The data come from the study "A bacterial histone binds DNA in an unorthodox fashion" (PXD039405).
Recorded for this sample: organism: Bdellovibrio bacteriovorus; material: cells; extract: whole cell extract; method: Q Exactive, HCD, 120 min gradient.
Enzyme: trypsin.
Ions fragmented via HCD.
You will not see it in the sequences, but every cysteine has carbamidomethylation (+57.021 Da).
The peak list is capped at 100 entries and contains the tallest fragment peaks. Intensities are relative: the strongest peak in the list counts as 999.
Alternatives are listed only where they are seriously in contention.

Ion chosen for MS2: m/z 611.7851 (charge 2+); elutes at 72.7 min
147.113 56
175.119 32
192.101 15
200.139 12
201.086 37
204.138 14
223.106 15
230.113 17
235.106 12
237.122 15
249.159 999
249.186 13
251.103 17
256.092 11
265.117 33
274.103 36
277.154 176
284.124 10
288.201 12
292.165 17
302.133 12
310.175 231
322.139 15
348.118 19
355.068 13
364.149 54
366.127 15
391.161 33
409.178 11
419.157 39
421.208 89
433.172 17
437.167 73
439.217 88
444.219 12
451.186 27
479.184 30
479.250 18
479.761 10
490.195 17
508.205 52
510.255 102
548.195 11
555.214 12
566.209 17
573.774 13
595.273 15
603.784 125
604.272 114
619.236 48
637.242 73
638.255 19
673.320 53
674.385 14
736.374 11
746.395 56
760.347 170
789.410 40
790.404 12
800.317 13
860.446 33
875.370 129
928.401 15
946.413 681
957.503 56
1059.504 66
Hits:
#1 YIADSYAEYK (99%)
Theoretical neutral mass: 1221.5554 Da | Precursor error: +0.2 ppm | Matched intensity: 74% | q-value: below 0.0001 | Order not shown by the fragments: none
Marked peaks: 147.113 (y1) | 201.086 (internal-AE) | 223.106 (internal-SY-CO) | 235.106 (internal-YA) | 249.159 (a2) | 251.103 (internal-SY) | 256.092 (internal-ADS-H2O) | 274.103 (internal-ADS) | 277.154 (b2) | 292.165 (y2-H2O) | 310.175 (y2) | 322.139 (internal-SYA) | 348.118 (internal-DSY-H2O) | 364.149 (internal-YAE) | 366.127 (internal-DSY) | 421.208 (y3-H2O) | 437.167 (internal-ADSY) | 439.217 (y3) | 510.255 (y4) | 673.320 (y5) | 760.347 (y6) | 875.370 (y7) | 928.401 (y8-H2O) | 946.413 (y8) | 1059.504 (y9)